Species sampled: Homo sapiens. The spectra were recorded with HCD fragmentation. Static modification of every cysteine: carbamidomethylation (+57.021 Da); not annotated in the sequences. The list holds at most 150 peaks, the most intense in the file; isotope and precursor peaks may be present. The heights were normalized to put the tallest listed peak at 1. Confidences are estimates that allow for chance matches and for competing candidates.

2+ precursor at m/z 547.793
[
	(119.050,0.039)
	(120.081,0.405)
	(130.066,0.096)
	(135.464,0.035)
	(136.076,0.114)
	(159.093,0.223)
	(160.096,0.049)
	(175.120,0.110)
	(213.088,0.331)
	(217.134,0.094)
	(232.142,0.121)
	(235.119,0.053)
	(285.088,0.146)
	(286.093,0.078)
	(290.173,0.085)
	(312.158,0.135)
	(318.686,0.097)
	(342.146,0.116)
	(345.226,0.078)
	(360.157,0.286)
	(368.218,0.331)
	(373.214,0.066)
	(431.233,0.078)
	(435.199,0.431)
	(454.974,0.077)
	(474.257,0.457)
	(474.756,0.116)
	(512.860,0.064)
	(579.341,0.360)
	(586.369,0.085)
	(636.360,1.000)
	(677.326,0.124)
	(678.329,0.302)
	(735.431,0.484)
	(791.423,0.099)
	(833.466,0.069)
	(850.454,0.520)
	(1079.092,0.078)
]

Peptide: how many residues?
The peptide is 10 residues long.

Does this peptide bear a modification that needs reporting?
Modifications to report: none.

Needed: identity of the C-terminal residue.
Arginine, written R.

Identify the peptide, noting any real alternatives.
FPDVGPHIGR (secure)

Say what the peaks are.
120.081 = imm. F | 175.120 = y1 | 213.088 = internal PD | 217.134 = a2 | 232.142 = y2 | 235.119 = internal PH | 290.173 = y5^2 | 312.158 = internal PDV | 318.686 = y6^2 | 342.146 = b3-H2O | 345.226 = y3 | 360.157 = b3 | 368.218 = y7^2 | 474.257 = y9^2 | 474.756 = y9^2 M+1 | 579.341 = y5 | 636.360 = y6 | 735.431 = y7 | 850.454 = y8

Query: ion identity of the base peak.
What appears at m/z 636.360 is y6, namely the last 6 residues (GPHIGR), charge 1+.